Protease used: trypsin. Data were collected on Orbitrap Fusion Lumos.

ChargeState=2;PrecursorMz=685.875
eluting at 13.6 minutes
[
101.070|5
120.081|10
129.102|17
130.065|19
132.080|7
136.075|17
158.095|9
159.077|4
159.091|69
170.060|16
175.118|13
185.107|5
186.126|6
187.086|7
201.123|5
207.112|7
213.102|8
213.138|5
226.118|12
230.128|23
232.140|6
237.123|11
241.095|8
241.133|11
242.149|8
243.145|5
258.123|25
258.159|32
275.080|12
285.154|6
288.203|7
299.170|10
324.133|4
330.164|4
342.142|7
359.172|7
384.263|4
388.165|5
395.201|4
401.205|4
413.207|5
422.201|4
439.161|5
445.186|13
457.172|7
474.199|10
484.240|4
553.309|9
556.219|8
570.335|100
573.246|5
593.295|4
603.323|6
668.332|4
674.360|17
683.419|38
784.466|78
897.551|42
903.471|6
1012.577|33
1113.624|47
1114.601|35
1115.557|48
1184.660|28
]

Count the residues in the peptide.
Residue count: 12.

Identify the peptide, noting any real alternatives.
WATDLTLPQLGR
Conf.: 99%

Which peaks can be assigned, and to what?
| m/z | ion |
|---|---|
| 101.070 | immonium Q |
| 159.091 | immonium W |
| 175.118 | y1 |
| 226.118 | internal-PQ |
| 230.128 | a2 |
| 232.140 | y2 |
| 242.149 | internal-QL |
| 258.123 | b2 |
| 299.170 | internal-QLG |
| 330.164 | internal-TDL |
| 359.172 | b3 |
| 401.205 | internal-ATDL |
| 474.199 | b4 |
| 553.309 | y5-NH3 |
| 570.335 | y5 |
| 683.419 | y6 |
| 784.466 | y7 |
| 897.551 | y8 |
| 1012.577 | y9 |
| 1113.624 | y10 |
| 1184.660 | y11 |

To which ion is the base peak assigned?
The ion at m/z 570.335 is y5, corresponding to the last 5 residues (PQLGR), charge 1+.

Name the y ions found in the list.
y1, y2, y5, y6, y7, y8, y9, y10 and y11.

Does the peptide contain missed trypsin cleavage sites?
The peptide contains none.